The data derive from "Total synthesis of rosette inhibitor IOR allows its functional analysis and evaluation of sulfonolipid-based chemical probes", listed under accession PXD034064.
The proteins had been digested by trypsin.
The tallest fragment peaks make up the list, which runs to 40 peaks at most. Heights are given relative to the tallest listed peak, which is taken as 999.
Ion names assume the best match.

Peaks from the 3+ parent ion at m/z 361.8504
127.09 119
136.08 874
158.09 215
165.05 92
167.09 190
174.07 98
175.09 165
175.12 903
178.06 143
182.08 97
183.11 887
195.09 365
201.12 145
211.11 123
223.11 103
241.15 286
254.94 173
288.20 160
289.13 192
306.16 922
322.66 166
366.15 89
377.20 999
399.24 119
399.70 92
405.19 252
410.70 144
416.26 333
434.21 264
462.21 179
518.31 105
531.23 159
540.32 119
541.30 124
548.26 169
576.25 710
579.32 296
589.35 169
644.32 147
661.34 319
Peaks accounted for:
mz,ion
377.20,y3
306.16,y2
175.12,y1
576.25,b6-18
195.09,int. GH
661.34,y6
405.19,b4-18
158.09,y1-17
289.13,y2-17
167.09,int. GH-28
462.21,b5-18
322.66,y6-17^2
644.32,y6-17
201.12,a2
211.11,b2-18
399.70,y7^2
366.15,int. GHGN
Likeliest peptide: EVGHGNLAMR [very high, 99%]
Chemical formula: C44H74N16O14S | Theoretical neutral mass: 1082.5291 Da | Precursor mass error: +0.2 ppm | Cleavages seen: 5 of 9 | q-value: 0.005 | Residues the ladder does not order: E1-G3, G5-L7